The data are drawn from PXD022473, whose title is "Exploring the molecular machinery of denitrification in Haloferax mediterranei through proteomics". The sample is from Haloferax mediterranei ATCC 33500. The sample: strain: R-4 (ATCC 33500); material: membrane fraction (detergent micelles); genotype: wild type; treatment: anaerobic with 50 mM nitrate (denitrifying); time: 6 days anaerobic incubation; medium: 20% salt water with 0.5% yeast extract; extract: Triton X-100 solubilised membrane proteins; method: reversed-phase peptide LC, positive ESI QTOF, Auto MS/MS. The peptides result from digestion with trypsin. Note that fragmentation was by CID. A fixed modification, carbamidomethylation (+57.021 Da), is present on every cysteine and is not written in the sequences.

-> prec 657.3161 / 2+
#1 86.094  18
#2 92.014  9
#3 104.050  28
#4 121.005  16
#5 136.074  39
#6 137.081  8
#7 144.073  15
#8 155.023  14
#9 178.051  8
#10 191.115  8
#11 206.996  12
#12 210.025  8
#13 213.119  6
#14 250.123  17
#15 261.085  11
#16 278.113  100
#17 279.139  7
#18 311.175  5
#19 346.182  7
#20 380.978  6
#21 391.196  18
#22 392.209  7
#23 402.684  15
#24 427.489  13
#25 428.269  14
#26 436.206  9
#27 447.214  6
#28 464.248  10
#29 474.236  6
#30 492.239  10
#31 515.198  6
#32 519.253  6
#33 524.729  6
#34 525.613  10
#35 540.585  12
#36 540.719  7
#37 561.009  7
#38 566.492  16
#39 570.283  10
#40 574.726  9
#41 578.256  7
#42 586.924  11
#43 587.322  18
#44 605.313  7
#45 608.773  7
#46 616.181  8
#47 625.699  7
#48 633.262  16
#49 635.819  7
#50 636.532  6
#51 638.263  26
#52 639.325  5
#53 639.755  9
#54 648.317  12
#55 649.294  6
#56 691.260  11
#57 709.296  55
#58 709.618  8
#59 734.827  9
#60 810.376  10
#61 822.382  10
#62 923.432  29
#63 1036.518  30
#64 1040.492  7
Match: YNITIASDSDSK
Est. probability: 0.99
Modified residues: none; Formula: C55H88N14O23; Calculated mass: 1312.6147 Da; Error: +2.3 ppm; Cleavages seen: 6 of 11; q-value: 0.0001; Protein match: PGF-CTERM sorting domain-containing protein (HFX_2459, I3R7D4); Organism: Haloferax mediterranei; Measured neutral mass: 1312.618 Da; Order taken from the database: Y1-N2, S7-D8, S9-K12
Annotated peaks:
#1 86.094  18 "imm. L/I"
#2 92.014  9 "?"
#3 104.050  28 "?"
#4 121.005  16 "?"
#5 136.074  39 "imm. Y"
#6 137.081  8 "?"
#7 144.073  15 "?"
#8 155.023  14 "?"
#9 178.051  8 "?"
#10 191.115  8 "?"
#11 206.996  12 "?"
#12 210.025  8 "?"
#13 213.119  6 "?"
#14 250.123  17 "a2"
#15 261.085  11 "b2-17"
#16 278.113  100 "b2"
#17 279.139  7 "?"
#18 311.175  5 "?"
#19 346.182  7 "?"
#20 380.978  6 "?"
#21 391.196  18 "b3"
#22 392.209  7 "?"
#23 402.684  15 "y8-18^2+"
#24 427.489  13 "?"
#25 428.269  14 "?"
#26 436.206  9 "y4"
#27 447.214  6 "?"
#28 464.248  10 "a4"
#29 474.236  6 "b4-18"
#30 492.239  10 "b4"
#31 515.198  6 "?"
#32 519.253  6 "?"
#33 524.729  6 "?"
#34 525.613  10 "?"
#35 540.585  12 "?"
#36 540.719  7 "?"
#37 561.009  7 "?"
#38 566.492  16 "?"
#39 570.283  10 "?"
#40 574.726  9 "?"
#41 578.256  7 "?"
#42 586.924  11 "?"
#43 587.322  18 "b5-18"
#44 605.313  7 "?"
#45 608.773  7 "?"
#46 616.181  8 "?"
#47 625.699  7 "?"
#48 633.262  16 "?"
#49 635.819  7 "?"
#50 636.532  6 "?"
#51 638.263  26 "y6"
#52 639.325  5 "?"
#53 639.755  9 "?"
#54 648.317  12 "precursor-18^2+"
#55 649.294  6 "?"
#56 691.260  11 "?"
#57 709.296  55 "y7"
#58 709.618  8 "?"
#59 734.827  9 "?"
#60 810.376  10 "?"
#61 822.382  10 "y8"
#62 923.432  29 "y9"
#63 1036.518  30 "y10"
#64 1040.492  7 "?"